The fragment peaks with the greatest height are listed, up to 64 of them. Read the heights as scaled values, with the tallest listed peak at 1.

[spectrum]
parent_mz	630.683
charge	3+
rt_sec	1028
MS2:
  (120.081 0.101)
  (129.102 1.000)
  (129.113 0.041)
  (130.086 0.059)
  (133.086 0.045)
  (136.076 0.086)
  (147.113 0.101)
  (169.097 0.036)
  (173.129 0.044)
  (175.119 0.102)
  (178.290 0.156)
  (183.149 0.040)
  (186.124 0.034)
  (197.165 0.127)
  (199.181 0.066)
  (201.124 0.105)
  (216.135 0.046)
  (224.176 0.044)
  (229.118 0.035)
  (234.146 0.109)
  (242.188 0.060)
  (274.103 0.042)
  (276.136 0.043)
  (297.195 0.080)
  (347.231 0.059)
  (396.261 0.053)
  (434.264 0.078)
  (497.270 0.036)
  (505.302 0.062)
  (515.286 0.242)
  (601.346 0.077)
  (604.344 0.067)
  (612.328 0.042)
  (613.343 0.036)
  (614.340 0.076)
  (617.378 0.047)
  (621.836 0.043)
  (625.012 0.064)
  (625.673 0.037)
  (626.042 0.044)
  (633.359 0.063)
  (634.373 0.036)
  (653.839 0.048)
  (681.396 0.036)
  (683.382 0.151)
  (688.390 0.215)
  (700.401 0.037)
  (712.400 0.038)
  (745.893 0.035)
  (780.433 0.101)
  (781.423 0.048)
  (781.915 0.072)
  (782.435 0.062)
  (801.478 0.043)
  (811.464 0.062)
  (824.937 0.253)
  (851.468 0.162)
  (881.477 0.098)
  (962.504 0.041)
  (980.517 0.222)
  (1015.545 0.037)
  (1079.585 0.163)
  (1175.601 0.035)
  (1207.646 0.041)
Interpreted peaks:
  147.113 y1
  234.146 y2
  347.231 y3
  434.264 y4
  505.302 y5
  633.359 y6
  780.433 y7
  851.468 y8
  980.517 y9
  1079.585 y10
  604.344 y11++
  688.390 y13++
  745.893 y14++
  781.423 y15++
  824.937 y16++
  881.477 y17++
  242.188 b2
  515.286 b5
  612.328 b6
  683.382 b7
  811.464 b8
  129.102 y1-H2O
  130.086 y1-NH3
  216.135 y2-H2O
  962.504 y9-H2O
  224.176 b2-H2O
  497.270 b5-H2O
  625.012 prec-NH3+++
  169.097 internal PA
  173.129 internal IS-CO
  201.124 internal IS
  229.118 internal VE
  274.103 internal SAD
  276.136 internal FQ
  297.195 internal PAK
  396.261 internal PAKV
  120.081 F immonium
Match: KISADPAKVEAFQASLSK (prob. 99%)
Calculated monoisotopic mass: 1889.0258 Da
Bonds covered: 17 of 17
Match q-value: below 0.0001
From protein: Phosphoglycerate kinase 2 (Pgk2, P09041)
Organism: Mus musculus
Precursor neutral mass: 1889.027 Da

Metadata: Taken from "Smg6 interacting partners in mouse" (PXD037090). This one is from Mus musculus. Sample details: material: chromatoid body from testis; genotype: control (Smg6 floxed, Ngn3-Cre negative); extract: DDX4 immunoprecipitation (chromatoid body isolation). The digestion used trypsin. Instrument = LTQ Orbitrap Elite; fragmentation = HCD.